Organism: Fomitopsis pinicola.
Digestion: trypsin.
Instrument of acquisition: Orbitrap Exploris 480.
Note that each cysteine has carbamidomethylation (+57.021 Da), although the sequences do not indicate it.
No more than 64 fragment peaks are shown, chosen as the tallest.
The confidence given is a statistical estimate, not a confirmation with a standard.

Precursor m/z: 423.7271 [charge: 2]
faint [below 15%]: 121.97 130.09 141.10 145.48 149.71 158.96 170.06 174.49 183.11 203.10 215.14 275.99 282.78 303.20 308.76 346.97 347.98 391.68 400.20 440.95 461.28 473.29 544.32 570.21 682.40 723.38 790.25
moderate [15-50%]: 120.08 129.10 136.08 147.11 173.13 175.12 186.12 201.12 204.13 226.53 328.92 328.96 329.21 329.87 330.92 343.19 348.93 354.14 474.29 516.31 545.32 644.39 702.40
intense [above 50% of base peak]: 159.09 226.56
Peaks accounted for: 129.10 (y1-H2O), 130.09 (y1-NH3), 147.11 (y1), 159.09 (immonium W), 186.12 (y2-H2O), 204.13 (y2), 303.20 (y3), 343.19 (y6-NH3^2), 516.31 (y5), 702.40 (y6)
Proposed sequence: GSWNVVGK [98%]
Modified residues: none | Formula: C38H59N11O11 | Calculated monoisotopic mass: 845.4396 Da | Order taken from the database: G1-S2, N4-V5